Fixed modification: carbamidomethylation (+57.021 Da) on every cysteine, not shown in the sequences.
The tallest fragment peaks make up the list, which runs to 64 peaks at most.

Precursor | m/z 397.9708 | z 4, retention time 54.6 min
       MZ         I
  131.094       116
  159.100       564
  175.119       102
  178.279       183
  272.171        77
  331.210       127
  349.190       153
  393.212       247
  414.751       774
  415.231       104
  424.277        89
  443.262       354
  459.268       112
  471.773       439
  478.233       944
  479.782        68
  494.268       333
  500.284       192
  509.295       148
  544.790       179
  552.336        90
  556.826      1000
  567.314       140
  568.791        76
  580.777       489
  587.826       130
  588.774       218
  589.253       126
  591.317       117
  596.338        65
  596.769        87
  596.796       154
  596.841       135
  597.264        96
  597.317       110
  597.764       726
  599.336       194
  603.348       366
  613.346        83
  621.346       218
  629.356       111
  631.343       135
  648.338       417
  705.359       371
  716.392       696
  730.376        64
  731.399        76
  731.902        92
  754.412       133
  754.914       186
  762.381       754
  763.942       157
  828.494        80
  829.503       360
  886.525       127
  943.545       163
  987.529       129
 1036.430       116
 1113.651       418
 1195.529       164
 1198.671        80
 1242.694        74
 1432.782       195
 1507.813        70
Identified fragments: z_1 159.100 | y_1 175.119 | y_2 272.171 | c_3 349.190 | z_3 393.212 | z_7^2 414.751 | z_8^2 443.262 | z_9^2 471.773 | c_4 478.233 | c_10^2 494.268 | z_10^2 500.284 | z_11^2 556.826 | c_5 591.317 | c_12^2 599.336 | z_5 603.348 | z_12^2 621.346 | c_6 648.338 | c_7 705.359 | c_14^2 716.392 | c_8 762.381 | z_7 828.494 | z_7+H 829.503 | z_8+H 886.525 | z_9+H 943.545 | c_10 987.529 | z_11+H 1113.651 | z_12+H 1242.694
Putative peptide: ALM(ox)ELGGGKPLPHPR
Estimated confidence: firm
Mods: oxidation on M3; Chemical formula: C70H117N21O19S; Theoretical neutral mass: 1587.8555 Da; Matched intensity: 64%; Backbone bonds with an ion: 9 of 14; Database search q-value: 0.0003; Protein match: Family with sequence similarity 171, member A1 (Fam171a1, A2ATK9); Species: Mus musculus; Observed mass: 1587.854 Da; Order taken from the database: A1-M3, K9-P10, L11-P12, H13-P14

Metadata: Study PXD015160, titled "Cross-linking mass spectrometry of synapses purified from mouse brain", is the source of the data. The analysed material came from Mus musculus. Conditions of this sample: material: hippocampal synaptosomes; treatment: DSSO cross-linking. Digestion protease: trypsin. Measured on LTQ Orbitrap (ETD).